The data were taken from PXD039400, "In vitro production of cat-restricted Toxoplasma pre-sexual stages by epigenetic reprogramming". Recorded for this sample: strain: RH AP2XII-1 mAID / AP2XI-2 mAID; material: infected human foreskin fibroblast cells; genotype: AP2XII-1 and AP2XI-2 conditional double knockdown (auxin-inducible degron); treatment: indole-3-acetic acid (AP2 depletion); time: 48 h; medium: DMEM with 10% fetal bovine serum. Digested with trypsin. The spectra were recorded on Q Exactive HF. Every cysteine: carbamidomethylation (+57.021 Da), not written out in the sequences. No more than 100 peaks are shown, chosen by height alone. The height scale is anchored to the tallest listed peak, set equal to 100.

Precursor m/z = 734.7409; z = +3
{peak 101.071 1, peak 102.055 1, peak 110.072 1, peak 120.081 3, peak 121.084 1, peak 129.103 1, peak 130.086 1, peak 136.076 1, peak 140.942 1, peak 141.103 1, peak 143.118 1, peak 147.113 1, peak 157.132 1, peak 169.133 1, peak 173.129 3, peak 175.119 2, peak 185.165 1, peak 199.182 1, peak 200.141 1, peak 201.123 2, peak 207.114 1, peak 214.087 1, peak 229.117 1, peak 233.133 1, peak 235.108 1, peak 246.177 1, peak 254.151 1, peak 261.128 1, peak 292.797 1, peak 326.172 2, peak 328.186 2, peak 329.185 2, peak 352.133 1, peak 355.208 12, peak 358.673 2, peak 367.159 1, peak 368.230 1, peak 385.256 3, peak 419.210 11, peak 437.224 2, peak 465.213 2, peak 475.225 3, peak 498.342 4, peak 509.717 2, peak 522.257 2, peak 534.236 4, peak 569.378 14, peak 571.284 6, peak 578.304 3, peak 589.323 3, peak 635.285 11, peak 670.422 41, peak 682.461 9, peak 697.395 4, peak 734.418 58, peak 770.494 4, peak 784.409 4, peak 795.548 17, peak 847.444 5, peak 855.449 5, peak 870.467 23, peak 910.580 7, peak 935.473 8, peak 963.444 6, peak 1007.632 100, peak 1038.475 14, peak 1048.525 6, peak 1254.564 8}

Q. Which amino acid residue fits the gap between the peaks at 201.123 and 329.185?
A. The distance between the peaks is 128.062, which fits the residue mass of glutamine (Q), 128.059.

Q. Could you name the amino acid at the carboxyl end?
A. Arginine, i.e. R.

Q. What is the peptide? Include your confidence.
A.
  TVQPSALFM(+15.99)GFPDLLALPLR | 99%

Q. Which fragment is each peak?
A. y9 = 1007.632; y7 = 795.548; y5 = 569.378; y6 = 682.461; y8 = 910.580; b10 = 1048.525; b7 = 697.395; y4 = 498.342; y3 = 385.256; immonium F = 120.081; a2 = 173.129; internal PDL = 326.172; b2 = 201.123; y1 = 175.119; b3 = 329.185; internal FM(+15.99)G = 352.133; y3-NH3 = 368.230; immonium Q = 101.071; internal DL = 229.117; immonium F 13C = 121.084
Likely interfering peptide: M(+15.99)IGFLCSVGGIISLVTDPM(+15.99)R [z=3] - b2 = 261.128; y3 = 419.210; y4 = 534.236; b5 = 578.304; y5 = 635.285; b10 = 1038.475